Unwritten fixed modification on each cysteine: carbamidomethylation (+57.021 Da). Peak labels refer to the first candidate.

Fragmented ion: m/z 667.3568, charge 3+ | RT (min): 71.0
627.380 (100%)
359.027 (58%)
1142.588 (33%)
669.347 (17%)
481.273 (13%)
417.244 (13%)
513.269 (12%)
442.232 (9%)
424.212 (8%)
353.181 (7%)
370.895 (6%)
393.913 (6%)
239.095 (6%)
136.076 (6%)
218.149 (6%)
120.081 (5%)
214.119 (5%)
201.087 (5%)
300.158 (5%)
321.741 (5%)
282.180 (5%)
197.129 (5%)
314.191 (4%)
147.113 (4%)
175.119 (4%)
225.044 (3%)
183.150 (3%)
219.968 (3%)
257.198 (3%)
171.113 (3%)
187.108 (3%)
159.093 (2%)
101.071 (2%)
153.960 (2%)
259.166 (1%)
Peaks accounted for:
y1 +K: 147.113
y2 +A: 218.149
y4 +AQ: 417.244
y6 +PL: 627.380
y6²⁺: 314.191
b2 +EA: 201.087
b3 +V: 300.158
b5 +AA: 442.232
b6 +A: 513.269
b4-H2O: 353.181
b5-H2O: 424.212
int(AV): 171.113
int(PV): 197.129
int(AAA): 214.119
int(PLA): 282.180
imm(Q): 101.071
imm(F): 120.081
Candidates:
* EAVAAAMPVFGTEVPLAQAK 90%
Mods: none | Calculated monoisotopic mass: 1999.0448 Da | Mass error: +1.9 ppm | Share of listed intensity explained: 53% | Protein match: Alanine--tRNA ligase (CHLRE_02g143200v5, A0A2K3E3Y9) | Organism: Chlamydomonas reinhardtii | Residues whose order the peaks leave open: E1-A2, M7-V14, P15-L16, A17-Q18

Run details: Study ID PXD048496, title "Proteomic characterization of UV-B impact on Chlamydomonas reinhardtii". Source species: Chlamydomonas reinhardtii. The digest was prepared with trypsin. The peptides were measured on Q Exactive HF.